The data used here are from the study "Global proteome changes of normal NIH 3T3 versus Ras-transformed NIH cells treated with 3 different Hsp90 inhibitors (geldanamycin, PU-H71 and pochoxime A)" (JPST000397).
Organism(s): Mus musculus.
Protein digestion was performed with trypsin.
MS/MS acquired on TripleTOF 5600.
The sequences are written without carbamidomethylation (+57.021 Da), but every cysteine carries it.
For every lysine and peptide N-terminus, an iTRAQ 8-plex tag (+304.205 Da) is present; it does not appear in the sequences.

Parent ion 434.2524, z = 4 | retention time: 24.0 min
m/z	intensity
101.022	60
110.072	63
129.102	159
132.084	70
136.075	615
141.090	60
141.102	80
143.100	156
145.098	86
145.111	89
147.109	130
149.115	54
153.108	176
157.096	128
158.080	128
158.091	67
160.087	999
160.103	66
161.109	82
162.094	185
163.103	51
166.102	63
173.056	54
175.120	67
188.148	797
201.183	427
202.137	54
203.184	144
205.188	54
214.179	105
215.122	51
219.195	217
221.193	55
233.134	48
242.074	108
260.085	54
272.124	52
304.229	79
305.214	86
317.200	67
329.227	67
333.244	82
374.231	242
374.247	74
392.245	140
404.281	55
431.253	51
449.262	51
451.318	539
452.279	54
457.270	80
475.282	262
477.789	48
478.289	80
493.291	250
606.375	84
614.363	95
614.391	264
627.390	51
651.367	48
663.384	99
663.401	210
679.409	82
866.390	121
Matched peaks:
mz,ion
451.318,y1
392.245,b1
493.291,b2
606.375,b3
663.401,b4
475.282,b2-H2O
272.124,int GVD
136.075,Y immonium
305.214,cleaved tag
Potential peptides:
* STIGVDGSVYK [almost certain, 99%]
Molecular formula: C63[13C]14H128N18[15N]2O24
Calculated mass: 1732.9821 Da
Error: -0.9 ppm
Explained intensity: 24%
Backbone bonds with an ion: 5 of 10
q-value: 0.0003
Source protein: Hexokinase-2 (Hk2, O08528)
Residues: 408-418
Protein's organism: Mus musculus
Observed mass: 1732.980 Da
Order not fixed by the main ion series: V5-Y10